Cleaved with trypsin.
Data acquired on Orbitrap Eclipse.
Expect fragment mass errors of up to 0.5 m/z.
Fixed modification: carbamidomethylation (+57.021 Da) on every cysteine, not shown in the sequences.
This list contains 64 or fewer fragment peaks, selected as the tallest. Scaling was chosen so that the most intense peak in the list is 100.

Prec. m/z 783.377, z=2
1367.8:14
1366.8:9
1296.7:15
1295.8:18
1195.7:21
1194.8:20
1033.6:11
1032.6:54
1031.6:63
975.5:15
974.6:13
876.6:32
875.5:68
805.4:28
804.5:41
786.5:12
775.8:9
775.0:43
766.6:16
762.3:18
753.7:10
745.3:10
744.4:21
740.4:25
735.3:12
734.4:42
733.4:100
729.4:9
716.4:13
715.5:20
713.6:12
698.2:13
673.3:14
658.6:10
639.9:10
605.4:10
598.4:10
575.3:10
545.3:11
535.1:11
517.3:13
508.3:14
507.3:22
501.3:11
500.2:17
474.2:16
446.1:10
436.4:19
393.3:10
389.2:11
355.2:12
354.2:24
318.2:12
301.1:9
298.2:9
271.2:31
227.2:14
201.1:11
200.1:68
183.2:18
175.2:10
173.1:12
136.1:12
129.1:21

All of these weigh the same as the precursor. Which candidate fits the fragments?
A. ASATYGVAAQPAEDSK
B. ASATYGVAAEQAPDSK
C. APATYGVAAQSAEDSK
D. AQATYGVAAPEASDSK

AQATYGVAAPEASDSK, listed as D. Matched b and y ions stand at 1 for A, 3 for B, 0 for C and 14 for D.

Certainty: very high, 99%
Assignments:
| m/z | ion |
|---|---|
| 733.4 | y_7 |
| 875.5 | y_9 |
| 200.1 | b_2 |
| 1031.6 | y_11 |
| 734.4 | y_7 M+1 |
| 804.5 | y_8 |
| 876.6 | y_9 M+1 |
| 271.2 | b_3 |
| 805.4 | y_8 M+1 |
| 354.2 | b_4-H2O |
| 507.3 | y_5 or a_5 |
| 129.1 | y_1-H2O |
| 744.4 | b_8-H2O |
| 1194.8 | y_12 |
| 715.5 | y_7-H2O |
| 436.4 | y_4 |
| 1295.8 | y_13 |
| 762.3 | b_8 |
| 183.2 | b_2-NH3 |
| 1296.7 | y_13 M+1 |
| 673.3 | b_7-H2O |
| 517.3 | b_5-H2O |
| 974.6 | y_10 |
| 136.1 | immonium Y |
| 786.5 | y_8-H2O |
| 535.1 | b_5 |
| 575.3 | b_6-NH3 |
| 745.3 | b_8-H2O M+1 |
| 1366.8 | y_14 |